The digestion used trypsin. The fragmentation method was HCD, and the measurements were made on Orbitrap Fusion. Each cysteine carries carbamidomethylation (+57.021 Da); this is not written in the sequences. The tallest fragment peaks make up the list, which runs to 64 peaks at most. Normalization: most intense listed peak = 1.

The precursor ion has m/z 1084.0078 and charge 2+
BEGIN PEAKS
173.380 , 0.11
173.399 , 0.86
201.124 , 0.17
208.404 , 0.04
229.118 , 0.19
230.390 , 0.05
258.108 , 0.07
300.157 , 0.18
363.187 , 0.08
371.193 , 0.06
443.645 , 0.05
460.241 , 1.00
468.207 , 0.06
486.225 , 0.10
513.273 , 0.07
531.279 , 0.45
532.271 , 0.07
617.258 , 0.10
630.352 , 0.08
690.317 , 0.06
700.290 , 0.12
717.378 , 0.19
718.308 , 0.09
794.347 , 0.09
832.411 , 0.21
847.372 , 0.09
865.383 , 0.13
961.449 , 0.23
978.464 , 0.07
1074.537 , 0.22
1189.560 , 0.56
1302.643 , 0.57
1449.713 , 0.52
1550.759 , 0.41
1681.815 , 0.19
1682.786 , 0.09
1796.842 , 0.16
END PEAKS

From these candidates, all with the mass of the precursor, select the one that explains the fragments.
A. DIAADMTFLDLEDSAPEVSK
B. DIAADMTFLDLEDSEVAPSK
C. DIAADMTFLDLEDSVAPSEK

Answer: C
How many b and y ions match? 19 for A, 19 for B and 22 for C.

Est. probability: 0.99
Peak identities: y4 at 460.241 | y12 at 1302.643 | y11 at 1189.560 | y13 at 1449.713 | y5 at 531.279 | y14 at 1550.759 | y9 at 961.449 | y10 at 1074.537 | y8 at 832.411 | b2 at 229.118 | y15 at 1681.815 | y7 at 717.378 | b3 at 300.157 | a2 at 201.124 | y16 at 1796.842 | b8 at 865.383 | b7-H2O at 700.290 | b5 at 486.225 | b6 at 617.258 | b8-H2O at 847.372 | b7 at 718.308 | y6 at 630.352 | y3 at 363.187 | int. AAD at 258.108 | b9 at 978.464 | y5-H2O at 513.273 | b5-H2O at 468.207 | b4 at 371.193 | a7 at 690.317